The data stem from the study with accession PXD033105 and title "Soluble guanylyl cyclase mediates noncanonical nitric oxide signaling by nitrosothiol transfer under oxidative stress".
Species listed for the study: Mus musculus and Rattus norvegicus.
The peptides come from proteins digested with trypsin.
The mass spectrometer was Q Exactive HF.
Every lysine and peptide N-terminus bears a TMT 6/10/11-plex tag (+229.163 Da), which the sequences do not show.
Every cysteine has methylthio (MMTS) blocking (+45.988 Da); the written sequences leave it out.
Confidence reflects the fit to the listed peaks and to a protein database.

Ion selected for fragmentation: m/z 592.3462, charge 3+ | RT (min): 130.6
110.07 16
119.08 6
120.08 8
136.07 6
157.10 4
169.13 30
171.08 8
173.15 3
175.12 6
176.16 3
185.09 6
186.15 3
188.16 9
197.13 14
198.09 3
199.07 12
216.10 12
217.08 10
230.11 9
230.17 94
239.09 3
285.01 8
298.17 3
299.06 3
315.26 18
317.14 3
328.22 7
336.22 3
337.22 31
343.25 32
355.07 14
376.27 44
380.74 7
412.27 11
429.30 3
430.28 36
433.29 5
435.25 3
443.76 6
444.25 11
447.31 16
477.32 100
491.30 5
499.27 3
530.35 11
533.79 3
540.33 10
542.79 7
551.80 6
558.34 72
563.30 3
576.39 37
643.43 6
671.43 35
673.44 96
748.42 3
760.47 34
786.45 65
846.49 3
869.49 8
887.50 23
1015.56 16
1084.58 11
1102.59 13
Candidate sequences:
  ISQLDTQSPVTK (prob. 99%)
Formula: C72[13C]8H137N17[15N]2O25 | Calculated monoisotopic mass: 1774.0242 Da | Explained intensity: 84% | Bonds covered: 11 of 11
Peaks accounted for: y2 477.32, y4 673.44, whole tag 230.17, b3 558.34, b5 786.45, y1 376.27, y3 576.39, b2 430.28, b4 671.43, y5 760.47, b1 343.25, y4(2+) 337.22, internal PV-CO 169.13, b6 887.50, a1 315.26, b7 1015.56, internal PV 197.13, b8 1102.59, internal SQ 216.10, internal DT-H2O 199.07, a3 530.35, b2-H2O 412.27, b8-H2O 1084.58, internal DT 217.08, b3-H2O 540.33, internal TQ 230.11, b6-H2O 869.49, y5(2+) 380.74, y4-H2O(2+) 328.22, a4 643.43, internal SP 185.09, internal SP-CO 157.10, internal PVT 298.17, internal TQS 317.14, internal SQ-H2O 198.09